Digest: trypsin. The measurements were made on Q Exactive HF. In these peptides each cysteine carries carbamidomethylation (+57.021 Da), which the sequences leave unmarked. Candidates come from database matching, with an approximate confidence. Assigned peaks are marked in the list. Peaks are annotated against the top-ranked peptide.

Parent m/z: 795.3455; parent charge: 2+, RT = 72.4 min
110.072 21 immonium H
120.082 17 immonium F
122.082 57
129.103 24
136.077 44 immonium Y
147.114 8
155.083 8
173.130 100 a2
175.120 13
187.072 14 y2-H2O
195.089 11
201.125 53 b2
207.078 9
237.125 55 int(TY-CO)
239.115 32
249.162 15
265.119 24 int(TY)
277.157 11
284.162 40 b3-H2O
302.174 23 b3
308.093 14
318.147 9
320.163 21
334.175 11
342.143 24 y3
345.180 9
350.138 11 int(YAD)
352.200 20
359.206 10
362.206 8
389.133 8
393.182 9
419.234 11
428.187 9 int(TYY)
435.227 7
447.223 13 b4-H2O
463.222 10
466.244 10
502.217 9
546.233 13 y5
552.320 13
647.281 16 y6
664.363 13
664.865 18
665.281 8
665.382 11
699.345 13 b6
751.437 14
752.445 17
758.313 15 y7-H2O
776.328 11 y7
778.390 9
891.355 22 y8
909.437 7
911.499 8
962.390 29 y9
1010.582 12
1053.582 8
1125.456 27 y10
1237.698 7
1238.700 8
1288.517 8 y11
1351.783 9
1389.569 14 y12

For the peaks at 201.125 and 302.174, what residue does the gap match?
For a gap of 101.049, the match is threonine (T), with residue mass 101.048.

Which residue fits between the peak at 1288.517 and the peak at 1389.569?
Difference 101.052, in line with threonine (T) (residue mass 101.048).

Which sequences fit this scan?
TVTYYADETGFHAD
Confidence in the match: 99%

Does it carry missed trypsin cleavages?
It has none.

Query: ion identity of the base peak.
m/z 173.130 is a2: the first 2 residues (TV), charge 1+, minus CO.